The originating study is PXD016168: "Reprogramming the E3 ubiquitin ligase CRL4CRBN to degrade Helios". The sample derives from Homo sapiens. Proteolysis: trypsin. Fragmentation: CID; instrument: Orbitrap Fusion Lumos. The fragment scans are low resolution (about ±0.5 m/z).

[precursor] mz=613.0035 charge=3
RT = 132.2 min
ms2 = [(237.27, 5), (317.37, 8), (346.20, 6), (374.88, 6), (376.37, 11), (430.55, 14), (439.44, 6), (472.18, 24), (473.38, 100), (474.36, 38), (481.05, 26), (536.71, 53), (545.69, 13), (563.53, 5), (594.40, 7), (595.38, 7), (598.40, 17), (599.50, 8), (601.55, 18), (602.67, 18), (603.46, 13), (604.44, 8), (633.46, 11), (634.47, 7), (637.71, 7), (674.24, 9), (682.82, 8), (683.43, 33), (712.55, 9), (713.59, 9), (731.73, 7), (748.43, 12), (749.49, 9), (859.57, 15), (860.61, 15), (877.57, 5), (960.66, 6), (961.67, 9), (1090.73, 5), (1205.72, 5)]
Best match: [+229.1629]-AALINFTEDC[+57.0215]PK[+229.1629]
Chance of being right: 99%
Close rivals: n/a
Modifications: a TMT 6/10/11-plex tag on the N-terminus, carbamidomethylation on C10 and a TMT 6/10/11-plex tag on K12 | Molecular formula: C76[13C]8H135N17[15N]2O24S | Source protein: Importin-5 (IPO5, O00410) | Protein positions: 464-475 | Observed mass: 1835.989 Da | Order taken from the database: A1-I4
Fragment ions: y2^2 (237.27), y3^2 (317.37), y4^2 (374.88), y1 (376.37), b6^2 (430.55), y5^2 (439.44), y2 (473.38), y2 13C (474.36), b7^2 (481.05), b8-H2O^2 (536.71), b8^2 (545.69), y7^2 (563.53), b4 (598.40), b4 13C (599.50), y3 (633.46), b10^2 (682.82), b5 (712.55), y4 (748.43), b6 (859.57), y5 (877.57), b7 (960.66)